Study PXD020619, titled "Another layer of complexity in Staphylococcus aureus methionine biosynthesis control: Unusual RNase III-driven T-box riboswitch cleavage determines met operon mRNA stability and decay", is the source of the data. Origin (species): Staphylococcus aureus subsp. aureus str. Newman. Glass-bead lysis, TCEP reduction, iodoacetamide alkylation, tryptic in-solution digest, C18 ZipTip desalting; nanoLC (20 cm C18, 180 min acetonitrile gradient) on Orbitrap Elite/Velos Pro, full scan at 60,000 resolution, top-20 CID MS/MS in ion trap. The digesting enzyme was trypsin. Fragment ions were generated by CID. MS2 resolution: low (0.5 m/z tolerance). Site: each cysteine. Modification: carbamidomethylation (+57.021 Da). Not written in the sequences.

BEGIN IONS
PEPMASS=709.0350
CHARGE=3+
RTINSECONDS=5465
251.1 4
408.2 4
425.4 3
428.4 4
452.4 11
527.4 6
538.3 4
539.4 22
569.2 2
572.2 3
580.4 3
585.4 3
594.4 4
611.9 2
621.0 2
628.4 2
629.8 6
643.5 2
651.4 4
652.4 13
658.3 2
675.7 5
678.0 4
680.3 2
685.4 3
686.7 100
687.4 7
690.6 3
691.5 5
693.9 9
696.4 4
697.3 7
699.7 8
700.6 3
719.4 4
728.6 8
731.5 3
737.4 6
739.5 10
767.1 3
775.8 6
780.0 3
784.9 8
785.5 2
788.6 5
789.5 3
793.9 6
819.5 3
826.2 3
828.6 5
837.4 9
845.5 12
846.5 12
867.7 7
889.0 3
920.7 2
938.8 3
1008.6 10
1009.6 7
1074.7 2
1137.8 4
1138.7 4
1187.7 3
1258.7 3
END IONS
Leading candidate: AFDK(+8)GTTTEDIAQSISPGLR(+10)
Est. probability: 0.99
Runners-up: none
Monoisotopic mass: 2124.0818 Da | Precursor error: +0.7 ppm | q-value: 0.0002 | Species: Staphylococcus aureus | Precursor neutral mass: 2124.083 Da | Order taken from the database: A1-G5, T7-D10, P17-R20
Peaks accounted for:
mz,ion
452.4,y(4)
539.4,y(5)
652.4,y(6)
739.5,y(7)
867.7,y(8)
527.4,b(5)
628.4,b(6)
1074.7,b(10)
1187.7,b(11)
594.4,b(11)++
1258.7,b(12)
693.9,b(13)++
737.4,b(14)++
837.4,b(16)++
920.7,y(9)-H2O